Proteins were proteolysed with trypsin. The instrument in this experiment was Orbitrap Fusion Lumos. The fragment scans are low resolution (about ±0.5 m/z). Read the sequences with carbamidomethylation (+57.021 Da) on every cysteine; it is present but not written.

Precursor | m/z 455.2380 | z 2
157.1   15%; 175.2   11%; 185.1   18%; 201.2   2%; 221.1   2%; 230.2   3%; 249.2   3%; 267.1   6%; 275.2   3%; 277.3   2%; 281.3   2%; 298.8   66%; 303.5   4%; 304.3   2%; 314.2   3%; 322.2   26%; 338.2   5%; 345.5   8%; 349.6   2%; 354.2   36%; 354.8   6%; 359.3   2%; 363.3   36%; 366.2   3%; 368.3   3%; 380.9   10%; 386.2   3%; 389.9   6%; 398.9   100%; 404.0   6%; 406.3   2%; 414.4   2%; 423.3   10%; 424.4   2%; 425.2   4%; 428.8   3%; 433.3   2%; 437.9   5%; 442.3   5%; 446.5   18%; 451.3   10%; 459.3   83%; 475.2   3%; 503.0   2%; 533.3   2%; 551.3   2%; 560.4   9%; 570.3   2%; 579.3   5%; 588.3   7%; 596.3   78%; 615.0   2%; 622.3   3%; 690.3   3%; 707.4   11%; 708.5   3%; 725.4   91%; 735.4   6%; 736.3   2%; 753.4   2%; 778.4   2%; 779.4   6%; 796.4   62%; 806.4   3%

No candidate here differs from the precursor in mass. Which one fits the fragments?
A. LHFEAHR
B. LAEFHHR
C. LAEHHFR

(C)

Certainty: very strong, 99%
Marked peaks: 157.1 [a2 or y1-18], 175.2 [y1], 185.1 [b2], 298.8 [y4^2], 314.2 [b3], 322.2 [y2], 363.3 [y5^2], 398.9 [y6^2], 423.3 [a4], 433.3 [b4-18], 442.3 [y3-17], 446.5 [parent-18^2], 451.3 [b4], 459.3 [y3], 560.4 [a5], 570.3 [b5-18], 579.3 [y4-17], 588.3 [b5], 596.3 [y4], 707.4 [a6 or y5-18], 725.4 [y5], 735.4 [b6], 736.3 [b6+i], 778.4 [y6-18], 779.4 [y6-17], 796.4 [y6]